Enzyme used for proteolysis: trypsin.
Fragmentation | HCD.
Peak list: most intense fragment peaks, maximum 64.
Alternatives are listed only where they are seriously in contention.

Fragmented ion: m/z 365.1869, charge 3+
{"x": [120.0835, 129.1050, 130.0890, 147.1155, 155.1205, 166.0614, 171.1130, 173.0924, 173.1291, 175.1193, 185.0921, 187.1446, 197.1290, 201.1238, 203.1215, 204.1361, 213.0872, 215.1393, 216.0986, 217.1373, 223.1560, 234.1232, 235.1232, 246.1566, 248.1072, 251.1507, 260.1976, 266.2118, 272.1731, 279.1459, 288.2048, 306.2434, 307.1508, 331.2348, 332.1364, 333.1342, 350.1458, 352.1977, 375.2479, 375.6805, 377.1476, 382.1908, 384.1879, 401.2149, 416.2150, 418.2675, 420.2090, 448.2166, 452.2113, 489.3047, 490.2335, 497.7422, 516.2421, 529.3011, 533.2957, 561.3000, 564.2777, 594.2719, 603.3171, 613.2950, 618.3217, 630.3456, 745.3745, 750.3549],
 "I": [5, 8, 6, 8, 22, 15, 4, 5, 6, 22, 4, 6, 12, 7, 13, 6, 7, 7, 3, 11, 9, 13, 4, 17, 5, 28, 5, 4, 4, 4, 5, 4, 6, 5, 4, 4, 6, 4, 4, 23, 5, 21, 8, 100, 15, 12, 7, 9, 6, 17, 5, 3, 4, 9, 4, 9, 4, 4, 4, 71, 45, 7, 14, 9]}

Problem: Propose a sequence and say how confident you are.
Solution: VMIHPDPER
Chance of being right: 99%

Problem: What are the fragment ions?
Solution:
* 401.2149 = y3
* 613.2950 = y5
* 375.6805 = y6++
* 175.1193 = y1
* 382.1908 = int MIH
* 203.1215 = a2
* 750.3549 = y6
* 384.1879 = y3-NH3
* 350.1458 = int HPD
* 307.1508 = y5++
* 516.2421 = y4
* 497.7422 = y8++